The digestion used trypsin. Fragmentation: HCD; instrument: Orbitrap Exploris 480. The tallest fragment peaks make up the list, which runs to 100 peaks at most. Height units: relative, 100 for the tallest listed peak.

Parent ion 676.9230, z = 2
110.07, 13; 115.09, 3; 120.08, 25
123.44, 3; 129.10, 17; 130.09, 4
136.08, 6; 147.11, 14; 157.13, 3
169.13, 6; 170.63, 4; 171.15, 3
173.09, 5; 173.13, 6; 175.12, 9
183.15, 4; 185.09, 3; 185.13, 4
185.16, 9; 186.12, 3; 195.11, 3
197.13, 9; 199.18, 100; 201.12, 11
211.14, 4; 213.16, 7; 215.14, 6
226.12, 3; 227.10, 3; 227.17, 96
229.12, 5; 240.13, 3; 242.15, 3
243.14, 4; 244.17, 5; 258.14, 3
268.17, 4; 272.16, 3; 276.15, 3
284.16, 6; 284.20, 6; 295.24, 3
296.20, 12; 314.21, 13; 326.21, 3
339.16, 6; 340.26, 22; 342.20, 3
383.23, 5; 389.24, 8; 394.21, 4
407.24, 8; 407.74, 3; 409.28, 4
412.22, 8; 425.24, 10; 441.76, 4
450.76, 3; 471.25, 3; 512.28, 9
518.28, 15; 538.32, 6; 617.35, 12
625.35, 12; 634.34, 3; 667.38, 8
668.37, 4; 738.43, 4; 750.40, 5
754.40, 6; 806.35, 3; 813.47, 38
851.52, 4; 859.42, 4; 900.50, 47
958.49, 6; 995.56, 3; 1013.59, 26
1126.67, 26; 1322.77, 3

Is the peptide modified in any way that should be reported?
None to report.

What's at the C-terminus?
Lysine (K).

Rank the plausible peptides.
LIILSPVVELEK - near certain

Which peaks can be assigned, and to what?
- 129.10: y1-H2O
- 130.09: y1-NH3
- 147.11: y1
- 169.13: internal-PV-CO
- 173.13: internal-LS-CO
- 185.09: internal-SP
- 197.13: internal-PV
- 199.18: a2
- 201.12: internal-LS
- 215.14: internal-EL-CO
- 227.17: b2
- 229.12: internal-VE
- 243.14: internal-EL
- 258.14: y2-H2O
- 276.15: y2
- 284.16: internal-SPV
- 296.20: internal-PVV
- 314.21: internal-ILS
- 340.26: b3
- 342.20: internal-VEL
- 383.23: internal-SPVV
- 389.24: y3
- 407.24: y7^2
- 425.24: internal-PVVE
- 450.76: y8^2
- 518.28: y4
- 538.32: internal-PVVEL
- 617.35: y5
- 813.47: y7
- 900.50: y8
- 1013.59: y9
- 1126.67: y10

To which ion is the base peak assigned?
It is a2 at m/z 199.18: the first 2 residues (LI), charge 1+, minus CO.

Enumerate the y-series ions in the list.
y1, y2, y3, y4, y5, y7, y8, y9 and y10.